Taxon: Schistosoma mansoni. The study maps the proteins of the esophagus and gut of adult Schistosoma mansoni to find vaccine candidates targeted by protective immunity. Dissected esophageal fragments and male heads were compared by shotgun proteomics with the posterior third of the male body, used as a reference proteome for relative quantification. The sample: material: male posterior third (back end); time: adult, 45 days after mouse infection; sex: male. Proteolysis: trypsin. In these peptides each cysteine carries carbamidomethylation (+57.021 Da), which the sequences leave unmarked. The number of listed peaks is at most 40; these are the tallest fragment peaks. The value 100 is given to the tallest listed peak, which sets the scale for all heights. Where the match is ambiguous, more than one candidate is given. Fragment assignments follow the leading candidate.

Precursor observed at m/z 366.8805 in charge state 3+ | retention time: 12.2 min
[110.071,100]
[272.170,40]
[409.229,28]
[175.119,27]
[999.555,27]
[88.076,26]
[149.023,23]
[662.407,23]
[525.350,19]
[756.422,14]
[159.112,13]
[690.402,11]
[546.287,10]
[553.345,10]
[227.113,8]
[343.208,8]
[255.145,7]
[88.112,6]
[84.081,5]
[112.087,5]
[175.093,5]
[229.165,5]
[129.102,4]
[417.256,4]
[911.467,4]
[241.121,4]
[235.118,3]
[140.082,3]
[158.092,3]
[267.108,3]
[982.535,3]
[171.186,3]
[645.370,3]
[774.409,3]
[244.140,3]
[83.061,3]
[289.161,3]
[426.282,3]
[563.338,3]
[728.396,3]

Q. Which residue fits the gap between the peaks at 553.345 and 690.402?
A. The residue matching the gap of 137.057 is histidine (H), residue mass 137.059.

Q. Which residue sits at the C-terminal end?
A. Arginine (R)

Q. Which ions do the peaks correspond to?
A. y1 at 175.119 | y2 at 272.170 | y3 at 409.229 | y4 at 546.287 | y6 at 756.422 | y8 at 999.555 | b3 at 343.208 | b5 at 553.345 | b6 at 690.402 | y1-NH3 at 158.092 | y2-NH3 at 255.145 | y8-NH3 at 982.535 | a2 at 159.112 | a5 at 525.350 | a6 at 662.407 | int(HP) at 235.118 | int(SR) at 244.140 | imm(H) at 110.071 | imm(R-NH3) at 112.087

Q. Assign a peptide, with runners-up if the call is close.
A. VSRPLHHPR
P(correct): 0.99
Likely co-fragmented peptide: SVHEIDKNR, charge 3, m/z 366.53; its peaks: y2 at 289.161 | y3 at 417.256 | y5 at 645.370 | y6 at 774.409 | y7 at 911.467